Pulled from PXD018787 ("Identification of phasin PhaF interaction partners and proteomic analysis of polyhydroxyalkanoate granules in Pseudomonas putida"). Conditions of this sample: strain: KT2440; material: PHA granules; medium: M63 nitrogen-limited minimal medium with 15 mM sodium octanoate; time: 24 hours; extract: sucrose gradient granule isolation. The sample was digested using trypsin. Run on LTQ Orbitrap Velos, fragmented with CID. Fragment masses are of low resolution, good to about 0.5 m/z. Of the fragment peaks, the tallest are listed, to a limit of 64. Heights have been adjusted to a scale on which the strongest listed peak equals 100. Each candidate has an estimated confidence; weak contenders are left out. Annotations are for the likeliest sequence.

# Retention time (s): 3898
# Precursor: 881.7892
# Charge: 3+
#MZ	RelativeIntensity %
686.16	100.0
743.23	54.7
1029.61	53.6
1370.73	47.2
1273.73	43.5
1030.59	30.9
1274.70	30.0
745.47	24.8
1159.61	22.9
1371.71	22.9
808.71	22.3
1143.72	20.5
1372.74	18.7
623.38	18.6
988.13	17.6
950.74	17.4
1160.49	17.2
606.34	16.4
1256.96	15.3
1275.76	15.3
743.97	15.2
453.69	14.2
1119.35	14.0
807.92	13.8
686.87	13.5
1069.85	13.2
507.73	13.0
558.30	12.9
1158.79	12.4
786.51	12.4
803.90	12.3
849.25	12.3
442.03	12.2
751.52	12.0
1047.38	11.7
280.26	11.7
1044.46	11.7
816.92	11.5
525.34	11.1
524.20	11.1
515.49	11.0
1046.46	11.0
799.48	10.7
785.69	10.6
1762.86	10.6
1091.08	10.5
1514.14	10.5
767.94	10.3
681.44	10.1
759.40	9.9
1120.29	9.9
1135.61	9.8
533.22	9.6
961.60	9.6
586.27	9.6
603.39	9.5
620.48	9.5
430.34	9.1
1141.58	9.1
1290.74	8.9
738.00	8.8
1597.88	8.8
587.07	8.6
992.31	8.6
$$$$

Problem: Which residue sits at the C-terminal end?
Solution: It is lysine (K).

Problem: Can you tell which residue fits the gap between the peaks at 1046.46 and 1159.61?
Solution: Observed 113.15, residue mass 113.08, matched to leucine or isoleucine (L/I).

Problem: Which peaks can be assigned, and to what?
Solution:
686.16	y12²⁺ or b13²⁺
743.23	y13²⁺ or b14²⁺
1029.61	y9
1370.73	y12 or b13
1273.73	y11
1030.59	y9+i
1274.70	y11+i
745.47	b7
1159.61	b11
1160.49	b11+i
1119.35	y21²⁺
807.92	b15²⁺
558.30	y5 or b5-NH3
1158.79	y10
442.03	y8²⁺
515.49	y9²⁺
1046.46	b10
430.34	y4
1141.58	b11-H2O or y10-NH3
1597.88	y14

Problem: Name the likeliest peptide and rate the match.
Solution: DKYPAGITAEINPDEFPNIQAVLK (confidence 0.99)

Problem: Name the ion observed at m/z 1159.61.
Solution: m/z 1159.61 is identified as b11, representing the first 11 residues (DKYPAGITAEI), charge 1+.

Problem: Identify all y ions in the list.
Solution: y4, y8, y9, y10, y11, y14 and y21.

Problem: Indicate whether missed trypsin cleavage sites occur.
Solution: Yes: after K2 (1 in all).